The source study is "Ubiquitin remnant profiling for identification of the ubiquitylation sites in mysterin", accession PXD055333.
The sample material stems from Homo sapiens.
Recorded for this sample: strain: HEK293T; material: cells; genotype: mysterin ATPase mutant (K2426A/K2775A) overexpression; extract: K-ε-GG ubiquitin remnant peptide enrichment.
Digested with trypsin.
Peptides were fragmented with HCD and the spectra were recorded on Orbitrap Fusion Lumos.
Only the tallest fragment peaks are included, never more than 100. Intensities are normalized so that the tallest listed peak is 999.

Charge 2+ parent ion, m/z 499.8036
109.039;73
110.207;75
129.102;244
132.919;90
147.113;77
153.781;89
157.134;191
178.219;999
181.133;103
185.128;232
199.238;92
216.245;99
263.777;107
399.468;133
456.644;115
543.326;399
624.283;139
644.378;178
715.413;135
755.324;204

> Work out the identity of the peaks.
m/z 543.326: y4
m/z 129.102: y1-H2O
m/z 185.128: b2
m/z 157.134: a2
m/z 644.378: y5
m/z 715.413: y6
m/z 147.113: y1

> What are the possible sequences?
ALVATPGK[+114.0429]K (confidence 99%)

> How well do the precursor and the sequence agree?
The calculated m/z comes out at 499.8033, for an error of +0.6 ppm.

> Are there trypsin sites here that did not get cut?
The peptide contains none.

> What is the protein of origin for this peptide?
Nucleolin (NCL, P19338), residues 117 to 125.